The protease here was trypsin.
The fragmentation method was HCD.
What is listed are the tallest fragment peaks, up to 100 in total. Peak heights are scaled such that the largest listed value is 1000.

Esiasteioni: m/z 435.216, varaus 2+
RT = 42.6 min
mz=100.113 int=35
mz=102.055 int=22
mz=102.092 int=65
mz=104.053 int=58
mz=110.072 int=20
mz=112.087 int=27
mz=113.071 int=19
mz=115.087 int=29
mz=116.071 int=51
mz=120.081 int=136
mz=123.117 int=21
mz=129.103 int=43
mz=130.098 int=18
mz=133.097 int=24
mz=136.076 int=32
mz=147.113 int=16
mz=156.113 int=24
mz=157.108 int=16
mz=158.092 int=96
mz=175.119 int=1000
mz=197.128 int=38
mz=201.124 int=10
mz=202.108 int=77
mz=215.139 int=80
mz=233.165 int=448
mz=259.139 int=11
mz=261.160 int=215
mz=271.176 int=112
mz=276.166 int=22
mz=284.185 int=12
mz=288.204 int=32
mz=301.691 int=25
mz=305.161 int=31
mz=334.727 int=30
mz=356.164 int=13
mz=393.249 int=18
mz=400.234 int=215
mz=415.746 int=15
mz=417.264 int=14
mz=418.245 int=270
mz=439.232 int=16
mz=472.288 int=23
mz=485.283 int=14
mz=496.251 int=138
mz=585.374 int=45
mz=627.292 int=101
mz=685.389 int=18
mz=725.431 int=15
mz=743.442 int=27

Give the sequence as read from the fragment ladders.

From precursor m/z 435.216 and charge 2+, the neutral mass comes to 868.417 Da.

y ions read from the C-terminal end; the starting point is water plus a proton (19.018):
y1 175.119: +156.101 = R
y2 276.166: +101.047 = T
y3 439.232: +163.066 = Y
y4 496.251: +57.019 = G
y5 627.292: +131.041 = M
What is left from the last y ion to MH+: 242.13 = a gap that could be E + L/I, or K + N

These singly charged ions give only part of the sequence: [242.13]MGYTR.

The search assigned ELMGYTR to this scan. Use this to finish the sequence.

The gap of 242.13 is EL, calculated 242.127.
Its calculated mass is 868.411 Da, and the precursor gives 868.417.

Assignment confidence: 0.90
Annotated peaks: 175.119: y1, 496.251: y4, 627.292: y5, 158.092: y1-NH3, 215.139: a2, 104.053: imm(M), 136.076: imm(Y), 112.087: imm(R-NH3), 276.166: y2, 102.055: a1, 439.232: y3, 157.108: y1-H2O, 356.164: b3-H2O, 259.139: y2-NH3